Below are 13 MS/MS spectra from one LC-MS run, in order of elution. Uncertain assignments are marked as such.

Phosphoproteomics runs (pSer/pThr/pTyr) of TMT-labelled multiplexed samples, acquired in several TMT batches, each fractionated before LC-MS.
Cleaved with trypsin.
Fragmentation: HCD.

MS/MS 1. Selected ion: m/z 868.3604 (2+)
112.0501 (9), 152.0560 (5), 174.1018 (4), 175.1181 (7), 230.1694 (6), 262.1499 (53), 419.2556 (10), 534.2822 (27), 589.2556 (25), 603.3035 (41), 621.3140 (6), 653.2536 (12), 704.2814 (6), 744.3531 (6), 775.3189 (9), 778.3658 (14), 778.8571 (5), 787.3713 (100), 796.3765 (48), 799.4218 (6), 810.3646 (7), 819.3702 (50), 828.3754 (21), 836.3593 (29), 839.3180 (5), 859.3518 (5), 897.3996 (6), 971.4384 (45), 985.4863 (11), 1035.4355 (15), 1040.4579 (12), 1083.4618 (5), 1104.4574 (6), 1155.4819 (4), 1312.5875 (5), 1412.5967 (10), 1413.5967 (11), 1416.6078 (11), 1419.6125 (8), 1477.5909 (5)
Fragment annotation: 262.15 y2 | 819.37 precursor-98(2+) | 971.44 y9-64 | 603.30 b3-98 | 836.36 precursor-64(2+) | 534.28 b2 | 589.26 y5-64 | 1035.44 y9 | 653.25 y5 | 985.49 b7-98 | 419.26 b1 | 775.32 y7-64 | 175.12 y1 | 799.42 b5-98 | 897.40 b5 | 704.28 y6-64 | 1104.46 y10-98 | 1083.46 b7 | 859.35 precursor-18(2+) | 839.32 y7
Proposed sequence: [+304.2071]-NDS[+79.9663]PVADM[+15.9949]EDSR, 99%

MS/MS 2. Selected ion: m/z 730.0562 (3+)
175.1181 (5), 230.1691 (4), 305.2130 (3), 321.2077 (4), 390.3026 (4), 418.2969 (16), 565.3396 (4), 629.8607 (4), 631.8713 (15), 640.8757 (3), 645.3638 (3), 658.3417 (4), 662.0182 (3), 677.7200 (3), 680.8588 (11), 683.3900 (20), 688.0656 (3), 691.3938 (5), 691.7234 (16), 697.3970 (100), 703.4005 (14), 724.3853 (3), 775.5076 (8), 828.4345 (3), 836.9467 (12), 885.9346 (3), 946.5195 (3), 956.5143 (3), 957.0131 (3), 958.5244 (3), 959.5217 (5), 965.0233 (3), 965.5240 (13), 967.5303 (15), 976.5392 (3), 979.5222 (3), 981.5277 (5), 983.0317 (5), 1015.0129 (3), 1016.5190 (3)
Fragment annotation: 697.40 precursor-98(3+) | 418.30 b1 | 836.95 y12-98(2+) | 775.51 y4 | 175.12 y1 | 565.34 y7-98(2+) | 390.30 a1 | 658.34 b9-98(2+) | 629.86 y8-98(2+) | 305.21 whole tag | 885.93 y12(2+) | 958.52 b12-98(2+) | 724.39 precursor-17(3+)
Proposed sequence: [+304.2071]-LPTSEEERS[+79.9663]PAK[+304.2071]R, 75%; another sequence or form, 25%

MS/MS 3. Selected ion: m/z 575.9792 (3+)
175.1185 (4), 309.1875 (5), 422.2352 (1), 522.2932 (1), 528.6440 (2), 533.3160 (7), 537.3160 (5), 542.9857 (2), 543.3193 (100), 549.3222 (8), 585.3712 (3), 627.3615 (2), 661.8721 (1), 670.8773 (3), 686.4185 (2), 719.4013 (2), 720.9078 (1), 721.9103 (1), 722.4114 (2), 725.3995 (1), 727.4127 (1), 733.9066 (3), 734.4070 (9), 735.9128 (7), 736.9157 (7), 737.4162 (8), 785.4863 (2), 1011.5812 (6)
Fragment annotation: 543.32 precursor-98(3+) | 1011.58 y9 | 309.19 b3-98(2+) | 175.12 y1 | 585.37 y5 | 670.88 b10-98(2+) | 785.49 y7 | 686.42 y6 | 627.36 b9-98(2+) | 727.41 b11-98(2+) | 422.24 b5-98(2+) | 522.29 b7-98(2+)
Proposed sequence: [+304.2071]-SS[+79.9663]RPEVTPISLR, 50%; [+304.2071]-S[+79.9663]SRPEVTPISLR, 50%
The peaks do not settle the modification site.

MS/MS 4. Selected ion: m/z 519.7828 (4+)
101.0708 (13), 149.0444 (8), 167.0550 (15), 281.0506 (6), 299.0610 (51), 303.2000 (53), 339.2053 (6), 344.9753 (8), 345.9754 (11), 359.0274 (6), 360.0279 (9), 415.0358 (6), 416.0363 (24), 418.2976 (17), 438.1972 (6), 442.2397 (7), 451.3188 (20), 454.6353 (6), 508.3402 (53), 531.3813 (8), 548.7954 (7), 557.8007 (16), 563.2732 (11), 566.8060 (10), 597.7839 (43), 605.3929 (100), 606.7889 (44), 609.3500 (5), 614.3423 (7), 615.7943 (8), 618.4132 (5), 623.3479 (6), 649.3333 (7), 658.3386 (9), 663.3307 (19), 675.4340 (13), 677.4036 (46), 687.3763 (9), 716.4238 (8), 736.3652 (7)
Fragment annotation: 605.39 y3 | 303.20 y3(2+) | 508.34 y2 | 677.40 b3-98 | 606.79 b8-18(2+) | 451.32 y1 | 663.33 b9-18(2+) | 101.07 Imm-Q | 563.27 b7-18(2+) | 566.81 b8-98(2+) | 687.38 b10-98(2+) | 615.79 b8(2+) | 716.42 y4-17 | 736.37 b10(2+) | 623.35 b9-98(2+) | 339.21 b3-98(2+)
Proposed sequence: [+304.2071]-RFS[+79.9663]PPSSSLQPGK[+304.2071], 95%

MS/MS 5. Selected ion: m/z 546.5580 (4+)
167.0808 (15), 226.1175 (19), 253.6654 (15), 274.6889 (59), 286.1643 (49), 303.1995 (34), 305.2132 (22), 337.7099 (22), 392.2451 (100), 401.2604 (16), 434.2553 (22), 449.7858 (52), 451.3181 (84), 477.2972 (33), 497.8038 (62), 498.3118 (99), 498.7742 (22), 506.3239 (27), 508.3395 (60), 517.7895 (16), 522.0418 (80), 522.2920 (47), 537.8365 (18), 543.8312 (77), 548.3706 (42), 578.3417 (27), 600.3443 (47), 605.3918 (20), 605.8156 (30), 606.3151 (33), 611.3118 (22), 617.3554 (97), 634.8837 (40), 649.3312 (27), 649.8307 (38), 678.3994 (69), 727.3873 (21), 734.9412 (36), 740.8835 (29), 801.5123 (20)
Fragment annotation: 392.25 b1 | 617.36 b3 | 451.32 y1 | 543.83 y7(2+) | 678.40 y10-98(2+) | 274.69 y2(2+) | 548.37 y2 | 634.88 y9-98(2+) | 734.94 y11-98(2+) | 578.34 y8-98(2+) | 305.21 whole tag | 727.39 y10(2+)
Proposed sequence: [+304.2071]-SPQLSLS[+79.9663]PRPTSPK[+304.2071], 75%; [+304.2071]-SPQLSLSPRPTS[+79.9663]PK[+304.2071], 20%
The peaks do not settle the modification site.

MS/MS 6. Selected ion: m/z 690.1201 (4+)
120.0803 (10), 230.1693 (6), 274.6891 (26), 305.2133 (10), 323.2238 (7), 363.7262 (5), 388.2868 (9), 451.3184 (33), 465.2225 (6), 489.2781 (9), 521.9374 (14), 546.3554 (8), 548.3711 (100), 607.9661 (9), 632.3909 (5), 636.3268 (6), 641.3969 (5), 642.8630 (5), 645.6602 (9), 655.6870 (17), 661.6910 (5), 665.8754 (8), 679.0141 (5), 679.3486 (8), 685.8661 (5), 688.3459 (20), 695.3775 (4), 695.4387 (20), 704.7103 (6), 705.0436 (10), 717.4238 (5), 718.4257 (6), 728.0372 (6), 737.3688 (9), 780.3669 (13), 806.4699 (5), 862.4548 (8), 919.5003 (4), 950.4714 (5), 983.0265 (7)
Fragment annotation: 548.37 y2 | 451.32 y1 | 274.69 y2(2+) | 695.44 y3 | 688.35 b12(3+) | 521.94 b8(3+) | 305.21 whole tag | 120.08 Imm-F | 645.66 b11(3+) | 607.97 b10(3+) | 737.37 b13(3+) | 862.45 b10-98(2+) | 983.03 b12-98(2+) | 465.22 b5(2+) | 685.87 precursor-17(4+) | 806.47 y4-17 | 632.39 b6-98(2+)
Proposed sequence: [+304.2071]-SRS[+79.9663]VDK[+304.2071]SDEELQFPK[+304.2071], 40%; [+304.2071]-S[+79.9663]RSVDK[+304.2071]SDEELQFPK[+304.2071], 40%; [+304.2071]-SRSVDK[+304.2071]S[+79.9663]DEELQFPK[+304.2071], 10%
The peaks do not settle the modification site.

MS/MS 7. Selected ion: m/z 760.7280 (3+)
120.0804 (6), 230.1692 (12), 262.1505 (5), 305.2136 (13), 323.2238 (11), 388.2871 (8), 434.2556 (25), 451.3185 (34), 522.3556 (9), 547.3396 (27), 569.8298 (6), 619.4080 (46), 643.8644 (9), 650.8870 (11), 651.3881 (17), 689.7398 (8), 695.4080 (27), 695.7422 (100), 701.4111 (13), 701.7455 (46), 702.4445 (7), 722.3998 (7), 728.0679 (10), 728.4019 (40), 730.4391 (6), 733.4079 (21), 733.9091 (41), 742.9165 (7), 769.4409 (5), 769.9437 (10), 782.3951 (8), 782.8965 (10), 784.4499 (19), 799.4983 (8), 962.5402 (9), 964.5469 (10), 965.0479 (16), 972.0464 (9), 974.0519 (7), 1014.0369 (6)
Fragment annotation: 619.41 y3 | 451.32 y1 | 547.34 b2 | 434.26 b1 | 784.45 b5-98 | 651.39 y9-98(2+)+i | 305.21 whole tag | 650.89 y9-98(2+) | 782.90 b11-98(2+)+i | 728.07 precursor-98(3+) | 522.36 y2 | 799.50 y5-98 | 782.40 b11-98(2+) | 702.44 y4-98 | 569.83 b8-98(2+) | 120.08 Imm-F
Proposed sequence: [+304.2071]-EIPAS[+79.9663]PTRFPT[+79.9663]PAK[+304.2071], 95%

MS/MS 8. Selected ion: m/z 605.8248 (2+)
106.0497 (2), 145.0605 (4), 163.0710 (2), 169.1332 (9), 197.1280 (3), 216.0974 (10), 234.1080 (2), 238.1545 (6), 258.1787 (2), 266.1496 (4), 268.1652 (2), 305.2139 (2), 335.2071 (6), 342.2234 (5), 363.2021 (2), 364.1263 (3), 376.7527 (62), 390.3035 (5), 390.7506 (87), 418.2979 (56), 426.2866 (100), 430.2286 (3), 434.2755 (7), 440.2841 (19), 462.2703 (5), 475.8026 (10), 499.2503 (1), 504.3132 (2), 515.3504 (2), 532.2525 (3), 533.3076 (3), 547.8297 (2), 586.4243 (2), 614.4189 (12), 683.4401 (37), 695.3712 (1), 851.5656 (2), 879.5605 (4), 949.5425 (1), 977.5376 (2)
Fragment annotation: 418.30 b1 | 683.44 b4-98 | 614.42 b3 | 216.10 y3-18 | 390.30 a1 | 879.56 b6-98 | 145.06 y2-18 | 364.13 internal-PVS[+79.9663] | 430.23 y5 | 163.07 y2 | 234.11 y3 | 586.42 a3 | 268.17 internal-PVA | 305.21 whole tag | 977.54 b6 | 515.35 b2 | 106.05 y1 | 695.37 y8-98 | 499.25 y6-98 | 949.54 a6
Proposed sequence: [+304.2071]-LPVS[+79.9663]PVAGS, 99%

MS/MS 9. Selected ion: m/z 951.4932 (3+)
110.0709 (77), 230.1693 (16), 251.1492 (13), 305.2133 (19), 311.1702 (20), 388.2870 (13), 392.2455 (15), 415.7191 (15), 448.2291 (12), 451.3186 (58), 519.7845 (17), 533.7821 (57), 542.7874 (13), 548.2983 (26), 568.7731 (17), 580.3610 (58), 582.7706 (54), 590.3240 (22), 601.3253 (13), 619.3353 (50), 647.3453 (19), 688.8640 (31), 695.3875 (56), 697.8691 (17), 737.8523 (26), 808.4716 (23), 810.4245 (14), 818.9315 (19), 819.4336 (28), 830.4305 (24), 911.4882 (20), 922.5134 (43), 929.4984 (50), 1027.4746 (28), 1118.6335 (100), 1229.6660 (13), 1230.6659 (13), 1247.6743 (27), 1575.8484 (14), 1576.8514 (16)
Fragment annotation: 1118.63 y7 | 110.07 Imm-H | 451.32 y1 | 580.36 y2 | 533.78 b8-98(2+) | 695.39 y3 | 582.77 b8(2+) | 619.34 b4-98 | 929.50 b7-98 | 922.51 y5 | 1027.47 b7 | 819.43 b13-98(2+)+i | 1247.67 y8 | 737.85 b11-18(2+) | 548.30 b3-98 | 830.43 b6-98 | 808.47 y4 | 590.32 b9-98(2+) | 311.17 internal-PNV | 305.21 whole tag | 647.35 b10-98(2+) | 818.93 b13-98(2+) | 697.87 b11-98(2+) | 1576.85 y11+i | 392.25 b1 | 1575.85 y11 | 1230.67 y8-18+i | 251.15 internal-HI | 1229.67 y8-18 | 448.23 internal-PNVH
Proposed sequence: [+304.2071]-SSS[+79.9663]APNVHINTIEPVNIDEK[+304.2071], 65%; [+304.2071]-SS[+79.9663]SAPNVHINTIEPVNIDEK[+304.2071], 25%; [+304.2071]-S[+79.9663]SSAPNVHINTIEPVNIDEK[+304.2071], 5%
The peaks do not settle the modification site.

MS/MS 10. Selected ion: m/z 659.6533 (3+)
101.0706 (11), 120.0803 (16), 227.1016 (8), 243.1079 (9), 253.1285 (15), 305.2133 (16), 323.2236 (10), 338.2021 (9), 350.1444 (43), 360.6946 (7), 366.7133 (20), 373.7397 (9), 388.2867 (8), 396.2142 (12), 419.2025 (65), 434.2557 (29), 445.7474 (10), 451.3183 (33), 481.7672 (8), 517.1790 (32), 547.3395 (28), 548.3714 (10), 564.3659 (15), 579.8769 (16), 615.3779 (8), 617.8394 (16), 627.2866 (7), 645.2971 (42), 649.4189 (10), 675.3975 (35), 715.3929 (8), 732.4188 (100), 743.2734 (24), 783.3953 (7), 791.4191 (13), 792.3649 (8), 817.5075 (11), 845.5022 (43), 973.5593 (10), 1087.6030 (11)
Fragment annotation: 732.42 b4 | 419.20 y4-98 | 845.50 b5 | 645.30 y6-98 | 675.40 b3 | 517.18 y4 | 434.26 b1 | 547.34 b2 | 743.27 y6 | 120.08 Imm-F | 305.21 whole tag | 253.13 y2 | 1087.60 b7 | 817.51 a5 | 101.07 Imm-Q | 973.56 b6 | 243.11 internal-QN | 792.36 y7-98 | 715.39 b4-17 | 227.10 internal-PE
Proposed sequence: [+304.2071]-ELQGLQNFPEPS[+79.9663]PH, 98%

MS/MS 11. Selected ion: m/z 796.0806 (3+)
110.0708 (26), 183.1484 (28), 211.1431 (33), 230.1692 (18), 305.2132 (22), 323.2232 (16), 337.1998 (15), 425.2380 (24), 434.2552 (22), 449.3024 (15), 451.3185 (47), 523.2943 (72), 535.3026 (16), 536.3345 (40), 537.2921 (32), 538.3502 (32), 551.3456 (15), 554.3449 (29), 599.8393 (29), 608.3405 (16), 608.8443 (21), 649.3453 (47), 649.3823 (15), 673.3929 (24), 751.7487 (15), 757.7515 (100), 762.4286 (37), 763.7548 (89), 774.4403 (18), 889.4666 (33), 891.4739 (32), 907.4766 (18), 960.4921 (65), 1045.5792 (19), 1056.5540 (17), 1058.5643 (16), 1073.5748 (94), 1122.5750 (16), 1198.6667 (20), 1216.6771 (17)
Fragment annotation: no ion series assigned
Proposed sequence: no peptide assigned

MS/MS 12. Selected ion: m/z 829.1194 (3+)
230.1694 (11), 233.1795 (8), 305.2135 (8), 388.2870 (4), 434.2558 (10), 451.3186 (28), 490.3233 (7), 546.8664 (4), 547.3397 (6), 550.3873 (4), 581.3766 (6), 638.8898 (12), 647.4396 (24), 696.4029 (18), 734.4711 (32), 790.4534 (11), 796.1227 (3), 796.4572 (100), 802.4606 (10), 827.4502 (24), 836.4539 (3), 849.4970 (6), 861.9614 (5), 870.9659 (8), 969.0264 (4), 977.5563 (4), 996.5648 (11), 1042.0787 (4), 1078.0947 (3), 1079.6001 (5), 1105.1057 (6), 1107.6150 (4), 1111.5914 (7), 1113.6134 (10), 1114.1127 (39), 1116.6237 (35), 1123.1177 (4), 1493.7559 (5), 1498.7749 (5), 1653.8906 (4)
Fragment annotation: 796.46 precursor-98(3+) | 734.47 y4 | 451.32 y1 | 647.44 y3 | 827.45 b9-98(2+) | 696.40 b7-98(2+) | 638.89 b6-98(2+) | 996.56 y6 | 434.26 b1 | 870.97 b10-98(2+) | 305.21 whole tag | 490.32 b3(2+) | 1111.59 y7 | 581.38 b5-98(2+) | 849.50 y5 | 547.34 b2 | 546.87 b4(2+) | 969.03 b12-98(2+) | 550.39 y2 | 1653.89 b9-98 | 977.56 y12-98(2+)
Proposed sequence: [+304.2071]-EIK[+304.2071]LS[+79.9663]DDFDSPVK[+304.2071], 99%

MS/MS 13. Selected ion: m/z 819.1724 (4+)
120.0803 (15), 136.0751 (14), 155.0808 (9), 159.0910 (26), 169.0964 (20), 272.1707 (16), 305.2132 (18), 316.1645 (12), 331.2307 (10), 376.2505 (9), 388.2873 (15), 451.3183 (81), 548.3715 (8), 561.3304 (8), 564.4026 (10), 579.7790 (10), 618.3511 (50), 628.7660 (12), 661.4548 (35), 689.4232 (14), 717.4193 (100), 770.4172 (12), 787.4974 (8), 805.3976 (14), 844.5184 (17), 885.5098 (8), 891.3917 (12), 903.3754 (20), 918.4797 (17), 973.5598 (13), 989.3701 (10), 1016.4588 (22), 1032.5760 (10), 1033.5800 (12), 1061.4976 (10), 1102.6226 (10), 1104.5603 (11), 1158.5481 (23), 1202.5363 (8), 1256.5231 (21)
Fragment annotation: 717.42 b6 | 451.32 y1 | 618.35 b5 | 661.45 y3 | 169.10 internal-PA | 305.21 whole tag | 844.52 y6-98 | 120.08 Imm-F | 689.42 a6 | 136.08 Imm-Y | 973.56 y7-98 | 1033.58 b9+i | 316.16 internal-PAF | 564.40 y2 | 1032.58 b9 | 331.23 y3(2+) | 376.25 b1 | 787.50 y5-98 | 561.33 b4 | 885.51 b8
Proposed sequence: [+304.2071]-AGGAGVPAFYTSTGYGTLVQEGGS[+79.9663]PIK[+304.2071], 90%